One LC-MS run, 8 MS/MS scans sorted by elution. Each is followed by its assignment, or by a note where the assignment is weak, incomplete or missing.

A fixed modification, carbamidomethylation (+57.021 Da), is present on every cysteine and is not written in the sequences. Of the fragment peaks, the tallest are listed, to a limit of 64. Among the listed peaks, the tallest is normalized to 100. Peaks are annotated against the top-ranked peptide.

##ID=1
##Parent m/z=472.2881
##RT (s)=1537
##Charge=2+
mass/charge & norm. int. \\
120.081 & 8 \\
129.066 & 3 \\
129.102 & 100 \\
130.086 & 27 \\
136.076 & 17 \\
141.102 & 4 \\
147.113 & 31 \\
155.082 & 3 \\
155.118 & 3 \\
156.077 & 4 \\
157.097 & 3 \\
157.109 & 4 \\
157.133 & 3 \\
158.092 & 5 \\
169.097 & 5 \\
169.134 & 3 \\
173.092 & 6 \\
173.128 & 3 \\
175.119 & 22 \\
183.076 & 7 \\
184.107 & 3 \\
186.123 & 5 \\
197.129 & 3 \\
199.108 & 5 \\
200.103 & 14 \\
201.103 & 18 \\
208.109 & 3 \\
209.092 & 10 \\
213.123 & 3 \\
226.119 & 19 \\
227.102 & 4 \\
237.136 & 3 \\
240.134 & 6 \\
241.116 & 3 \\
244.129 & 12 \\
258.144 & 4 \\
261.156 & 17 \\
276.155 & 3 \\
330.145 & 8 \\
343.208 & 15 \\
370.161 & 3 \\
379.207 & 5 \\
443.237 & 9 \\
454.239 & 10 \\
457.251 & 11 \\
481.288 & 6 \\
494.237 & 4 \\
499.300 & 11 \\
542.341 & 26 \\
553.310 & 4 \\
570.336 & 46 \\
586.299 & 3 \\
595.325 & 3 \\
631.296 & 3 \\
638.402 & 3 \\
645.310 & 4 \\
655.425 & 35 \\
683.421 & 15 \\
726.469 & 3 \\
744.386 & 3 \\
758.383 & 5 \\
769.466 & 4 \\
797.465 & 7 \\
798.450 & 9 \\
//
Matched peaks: {"147.113": "y1", "261.156": "y2", "499.300": "b5", "570.336": "b6", "683.421": "b7", "797.465": "b8", "129.102": "y1-H2O", "130.086": "y1-NH3", "244.129": "y2-NH3", "258.144": "y5-NH3++", "481.288": "b5-H2O", "553.310": "b6-NH3", "542.341": "a6", "655.425": "a7", "769.466": "a8"}
Proposed sequence: RAIASAINK - 75%
Observed mass: 942.562 Da

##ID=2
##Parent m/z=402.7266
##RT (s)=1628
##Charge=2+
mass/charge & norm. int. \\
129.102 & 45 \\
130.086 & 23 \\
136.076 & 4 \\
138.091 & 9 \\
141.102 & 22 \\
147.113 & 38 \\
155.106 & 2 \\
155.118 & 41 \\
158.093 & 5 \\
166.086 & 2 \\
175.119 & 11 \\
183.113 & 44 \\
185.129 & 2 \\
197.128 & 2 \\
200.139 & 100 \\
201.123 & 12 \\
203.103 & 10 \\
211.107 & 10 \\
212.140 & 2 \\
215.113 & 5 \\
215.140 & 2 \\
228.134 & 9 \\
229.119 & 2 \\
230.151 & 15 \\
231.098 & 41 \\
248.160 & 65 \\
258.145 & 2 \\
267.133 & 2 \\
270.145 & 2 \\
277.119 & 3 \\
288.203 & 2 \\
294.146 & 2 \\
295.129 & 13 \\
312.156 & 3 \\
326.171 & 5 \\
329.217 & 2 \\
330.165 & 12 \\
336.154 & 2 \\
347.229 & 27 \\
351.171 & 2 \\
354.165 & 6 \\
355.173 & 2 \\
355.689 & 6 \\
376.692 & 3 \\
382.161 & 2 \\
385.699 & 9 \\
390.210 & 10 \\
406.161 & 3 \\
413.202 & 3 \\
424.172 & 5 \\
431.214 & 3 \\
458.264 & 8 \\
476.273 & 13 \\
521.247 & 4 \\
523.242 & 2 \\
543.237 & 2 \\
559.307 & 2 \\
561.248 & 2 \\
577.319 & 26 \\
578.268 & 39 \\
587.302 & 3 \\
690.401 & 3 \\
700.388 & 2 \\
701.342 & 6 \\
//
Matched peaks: {"147.113": "y1", "248.160": "y2", "347.229": "y3", "476.273": "y4", "577.319": "y5", "690.401": "y6", "228.134": "b2", "129.102": "y1-H2O", "130.086": "y1-NH3", "230.151": "y2-H2O", "329.217": "y3-H2O", "458.264": "y4-H2O", "559.307": "y5-H2O", "211.107": "b2-NH3", "312.156": "b3-NH3", "200.139": "a2", "183.113": "int. VT-H2O", "197.128": "int. LT-H2O", "201.123": "int. VT", "203.103": "int. TE-CO", "215.140": "int. LT", "229.119": "int. EV", "231.098": "int. TE", "330.165": "int. TEV", "431.214": "int. TEVT"}
Proposed sequence: NLTEVTK - 98%
PTMs: none; Elemental formula: C34H61N9O13; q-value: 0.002; Source protein: Bifunctional protein FolD (folD, Q73RS2); Observed mass: 803.439 Da

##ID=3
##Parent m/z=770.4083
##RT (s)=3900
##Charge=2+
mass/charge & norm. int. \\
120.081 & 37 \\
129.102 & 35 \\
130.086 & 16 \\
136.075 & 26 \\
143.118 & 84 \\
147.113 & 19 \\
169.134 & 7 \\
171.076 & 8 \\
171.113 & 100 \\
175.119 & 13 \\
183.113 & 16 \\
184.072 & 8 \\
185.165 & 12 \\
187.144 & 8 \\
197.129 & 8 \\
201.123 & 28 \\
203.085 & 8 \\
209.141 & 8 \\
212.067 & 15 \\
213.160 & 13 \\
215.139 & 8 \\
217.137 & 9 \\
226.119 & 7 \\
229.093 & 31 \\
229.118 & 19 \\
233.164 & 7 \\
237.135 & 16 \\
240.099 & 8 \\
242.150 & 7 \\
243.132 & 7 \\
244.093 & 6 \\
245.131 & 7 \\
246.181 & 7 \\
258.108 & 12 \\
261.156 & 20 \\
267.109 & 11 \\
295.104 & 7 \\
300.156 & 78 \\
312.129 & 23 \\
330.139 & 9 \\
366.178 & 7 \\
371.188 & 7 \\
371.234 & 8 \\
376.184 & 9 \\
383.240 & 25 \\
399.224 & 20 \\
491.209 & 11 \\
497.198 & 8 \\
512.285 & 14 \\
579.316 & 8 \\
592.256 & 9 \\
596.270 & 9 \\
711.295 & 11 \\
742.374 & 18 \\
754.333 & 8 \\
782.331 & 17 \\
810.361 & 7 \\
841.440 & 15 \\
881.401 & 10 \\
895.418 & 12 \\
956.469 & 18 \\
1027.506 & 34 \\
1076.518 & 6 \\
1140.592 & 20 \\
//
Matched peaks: -
Proposed sequence: not identified
Observed mass: 1538.802 Da

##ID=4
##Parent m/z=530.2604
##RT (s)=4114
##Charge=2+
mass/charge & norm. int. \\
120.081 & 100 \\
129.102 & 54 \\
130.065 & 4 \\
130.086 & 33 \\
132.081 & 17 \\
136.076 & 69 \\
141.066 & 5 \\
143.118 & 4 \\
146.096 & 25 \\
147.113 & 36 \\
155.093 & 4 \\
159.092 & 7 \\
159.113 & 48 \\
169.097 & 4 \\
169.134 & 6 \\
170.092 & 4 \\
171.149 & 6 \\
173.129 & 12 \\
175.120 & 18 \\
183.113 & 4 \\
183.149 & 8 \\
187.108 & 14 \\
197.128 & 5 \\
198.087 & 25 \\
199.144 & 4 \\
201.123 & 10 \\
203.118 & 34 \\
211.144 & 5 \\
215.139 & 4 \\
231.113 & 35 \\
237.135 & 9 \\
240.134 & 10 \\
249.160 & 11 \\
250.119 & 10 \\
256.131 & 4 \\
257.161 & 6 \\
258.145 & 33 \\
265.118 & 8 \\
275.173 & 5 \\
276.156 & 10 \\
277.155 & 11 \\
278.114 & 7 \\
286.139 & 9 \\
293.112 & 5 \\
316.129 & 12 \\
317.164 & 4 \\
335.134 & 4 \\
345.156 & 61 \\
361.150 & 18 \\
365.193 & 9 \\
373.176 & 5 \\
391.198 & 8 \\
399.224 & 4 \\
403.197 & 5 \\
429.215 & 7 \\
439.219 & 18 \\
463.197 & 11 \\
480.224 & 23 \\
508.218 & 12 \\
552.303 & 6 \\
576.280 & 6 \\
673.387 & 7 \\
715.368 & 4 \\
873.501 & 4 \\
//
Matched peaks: -
Proposed sequence: no reliable match
Observed mass: 1058.506 Da

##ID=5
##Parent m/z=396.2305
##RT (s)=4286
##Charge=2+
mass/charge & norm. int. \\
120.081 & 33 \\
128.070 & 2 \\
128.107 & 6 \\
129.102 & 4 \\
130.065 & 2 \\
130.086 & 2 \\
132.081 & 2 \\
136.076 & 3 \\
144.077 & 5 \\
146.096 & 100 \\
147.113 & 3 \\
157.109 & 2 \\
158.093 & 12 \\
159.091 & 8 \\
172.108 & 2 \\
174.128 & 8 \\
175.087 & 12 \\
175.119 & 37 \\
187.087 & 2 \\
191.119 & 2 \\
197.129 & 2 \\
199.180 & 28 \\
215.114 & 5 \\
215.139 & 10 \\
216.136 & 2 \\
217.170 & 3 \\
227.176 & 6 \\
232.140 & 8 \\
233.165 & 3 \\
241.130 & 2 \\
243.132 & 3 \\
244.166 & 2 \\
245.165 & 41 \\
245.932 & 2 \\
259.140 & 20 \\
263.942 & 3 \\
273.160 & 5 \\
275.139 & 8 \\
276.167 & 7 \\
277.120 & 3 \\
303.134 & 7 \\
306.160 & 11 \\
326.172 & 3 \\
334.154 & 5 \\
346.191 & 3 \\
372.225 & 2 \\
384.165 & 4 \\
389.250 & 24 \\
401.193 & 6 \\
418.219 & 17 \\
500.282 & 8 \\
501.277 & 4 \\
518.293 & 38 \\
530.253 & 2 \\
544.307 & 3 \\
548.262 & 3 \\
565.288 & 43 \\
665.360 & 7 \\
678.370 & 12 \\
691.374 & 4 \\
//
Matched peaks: -
Proposed sequence: unidentified
Observed mass: 790.446 Da

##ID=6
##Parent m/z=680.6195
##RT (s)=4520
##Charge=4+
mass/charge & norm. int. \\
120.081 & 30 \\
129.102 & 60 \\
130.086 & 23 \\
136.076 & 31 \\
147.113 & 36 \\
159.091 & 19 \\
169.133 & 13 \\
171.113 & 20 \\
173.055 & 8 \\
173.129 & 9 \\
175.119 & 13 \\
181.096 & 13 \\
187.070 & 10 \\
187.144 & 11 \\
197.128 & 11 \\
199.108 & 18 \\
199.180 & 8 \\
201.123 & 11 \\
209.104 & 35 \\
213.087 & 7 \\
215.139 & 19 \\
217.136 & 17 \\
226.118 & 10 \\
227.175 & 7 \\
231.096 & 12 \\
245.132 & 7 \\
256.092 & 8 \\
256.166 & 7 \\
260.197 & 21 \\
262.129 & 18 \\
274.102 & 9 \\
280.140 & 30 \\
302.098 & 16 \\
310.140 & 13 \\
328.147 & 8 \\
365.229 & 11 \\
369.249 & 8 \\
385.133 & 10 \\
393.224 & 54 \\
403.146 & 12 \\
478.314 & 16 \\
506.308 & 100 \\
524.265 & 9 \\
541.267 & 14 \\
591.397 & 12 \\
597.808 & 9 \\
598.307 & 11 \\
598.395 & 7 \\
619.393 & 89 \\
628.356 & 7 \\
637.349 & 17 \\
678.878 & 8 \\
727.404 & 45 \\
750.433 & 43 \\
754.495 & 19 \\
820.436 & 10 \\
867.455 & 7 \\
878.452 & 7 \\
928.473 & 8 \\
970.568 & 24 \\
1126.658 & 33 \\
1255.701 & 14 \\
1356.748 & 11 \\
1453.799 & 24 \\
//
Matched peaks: -
Proposed sequence: no reliable match
Observed mass: 2718.449 Da

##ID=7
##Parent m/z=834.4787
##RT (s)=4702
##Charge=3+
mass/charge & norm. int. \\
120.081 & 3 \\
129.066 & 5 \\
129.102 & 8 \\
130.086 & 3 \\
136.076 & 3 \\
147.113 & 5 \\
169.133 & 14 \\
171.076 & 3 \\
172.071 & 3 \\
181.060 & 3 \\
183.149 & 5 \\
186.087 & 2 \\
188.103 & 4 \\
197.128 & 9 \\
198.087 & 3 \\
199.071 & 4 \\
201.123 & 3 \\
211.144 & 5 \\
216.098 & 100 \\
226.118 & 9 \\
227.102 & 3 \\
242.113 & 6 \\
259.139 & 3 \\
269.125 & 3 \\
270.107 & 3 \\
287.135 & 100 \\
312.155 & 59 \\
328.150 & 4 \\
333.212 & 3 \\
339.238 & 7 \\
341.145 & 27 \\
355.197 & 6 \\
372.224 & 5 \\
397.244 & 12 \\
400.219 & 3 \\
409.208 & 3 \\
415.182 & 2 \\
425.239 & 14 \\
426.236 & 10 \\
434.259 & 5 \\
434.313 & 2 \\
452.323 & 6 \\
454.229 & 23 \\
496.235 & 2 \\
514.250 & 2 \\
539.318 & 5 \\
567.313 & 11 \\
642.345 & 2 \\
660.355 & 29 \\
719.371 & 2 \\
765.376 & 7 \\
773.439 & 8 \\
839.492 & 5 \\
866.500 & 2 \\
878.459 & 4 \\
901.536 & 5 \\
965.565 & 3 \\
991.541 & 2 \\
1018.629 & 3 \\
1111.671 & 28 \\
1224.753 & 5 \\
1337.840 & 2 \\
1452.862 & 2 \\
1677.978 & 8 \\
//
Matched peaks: -
Proposed sequence: no reliable match
Observed mass: 2500.414 Da

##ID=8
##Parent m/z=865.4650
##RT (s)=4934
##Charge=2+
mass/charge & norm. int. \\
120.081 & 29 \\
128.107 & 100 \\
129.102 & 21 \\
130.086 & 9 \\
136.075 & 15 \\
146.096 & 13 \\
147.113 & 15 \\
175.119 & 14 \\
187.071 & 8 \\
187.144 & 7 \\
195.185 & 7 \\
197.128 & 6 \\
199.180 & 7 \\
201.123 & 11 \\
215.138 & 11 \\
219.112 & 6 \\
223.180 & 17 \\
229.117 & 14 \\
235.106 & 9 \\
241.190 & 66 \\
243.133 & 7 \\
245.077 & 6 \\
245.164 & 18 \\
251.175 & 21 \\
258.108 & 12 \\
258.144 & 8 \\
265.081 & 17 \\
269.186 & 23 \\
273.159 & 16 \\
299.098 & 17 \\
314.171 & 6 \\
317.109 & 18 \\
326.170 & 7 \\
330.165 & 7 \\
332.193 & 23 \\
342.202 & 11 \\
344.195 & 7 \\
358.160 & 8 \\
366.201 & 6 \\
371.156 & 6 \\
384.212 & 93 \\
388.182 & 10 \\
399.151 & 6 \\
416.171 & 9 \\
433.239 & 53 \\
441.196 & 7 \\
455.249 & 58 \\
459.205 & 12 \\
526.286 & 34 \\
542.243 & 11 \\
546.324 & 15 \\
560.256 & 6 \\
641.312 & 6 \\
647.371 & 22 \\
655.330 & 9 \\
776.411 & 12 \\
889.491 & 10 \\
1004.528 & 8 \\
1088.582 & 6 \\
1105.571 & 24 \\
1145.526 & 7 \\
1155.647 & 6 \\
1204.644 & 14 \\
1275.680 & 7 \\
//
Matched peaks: {"147.113": "y1", "1088.582": "y10", "129.102": "y1-H2O", "130.086": "y1-NH3", "299.098": "b3-NH3"}
Proposed sequence: NSNVVQAAEIAEMLIK - 40% or KPSGGVSLFSRPSTGPR - 20%
Observed mass: 1728.915 Da

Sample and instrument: Source species: Treponema denticola ATCC 35405. Conditions of this sample: strain: ATCC 35405. Enzymatic digestion was performed using trypsin. For these measurements the instrument was Q Exactive.